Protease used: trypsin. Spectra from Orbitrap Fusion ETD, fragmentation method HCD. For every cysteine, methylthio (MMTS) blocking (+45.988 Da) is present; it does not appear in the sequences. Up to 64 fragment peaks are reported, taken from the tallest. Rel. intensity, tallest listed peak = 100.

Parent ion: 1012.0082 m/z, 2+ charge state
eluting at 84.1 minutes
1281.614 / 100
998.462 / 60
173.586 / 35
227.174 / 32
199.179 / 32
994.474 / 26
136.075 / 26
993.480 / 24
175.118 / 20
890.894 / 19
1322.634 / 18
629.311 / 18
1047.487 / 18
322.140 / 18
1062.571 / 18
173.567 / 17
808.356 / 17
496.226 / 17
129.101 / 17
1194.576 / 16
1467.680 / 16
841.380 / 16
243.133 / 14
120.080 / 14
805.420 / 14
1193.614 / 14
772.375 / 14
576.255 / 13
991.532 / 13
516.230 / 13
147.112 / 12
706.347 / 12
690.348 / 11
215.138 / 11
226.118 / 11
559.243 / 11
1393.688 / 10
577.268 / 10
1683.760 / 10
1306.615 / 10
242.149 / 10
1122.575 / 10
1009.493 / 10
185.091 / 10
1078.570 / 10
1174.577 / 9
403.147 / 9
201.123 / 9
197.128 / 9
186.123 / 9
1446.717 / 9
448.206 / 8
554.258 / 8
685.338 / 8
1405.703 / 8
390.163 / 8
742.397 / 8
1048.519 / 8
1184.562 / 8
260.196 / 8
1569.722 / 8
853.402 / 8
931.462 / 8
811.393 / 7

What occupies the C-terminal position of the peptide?
K, lysine.

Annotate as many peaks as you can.
147.112 [y1]; 260.196 [y2]; 496.226 [y4]; 772.375 [y6]; 998.462 [y8]; 1184.562 [y10]; 1281.614 [y11]; 1467.680 [y13]; 1683.760 [y15]; 227.174 [b2]; 742.397 [b7]; 129.101 [y1-H2O]; 199.179 [a2]; 390.163 [PEY internal]; 403.147 [DTGE internal]; 136.075 [Imm-Y]

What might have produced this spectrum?
ILIDTGEPSVPEYISCLK (0.99)

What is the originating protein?
Endoribonuclease LACTB2 (Lactb2, Q99KR3), residues 43 to 60.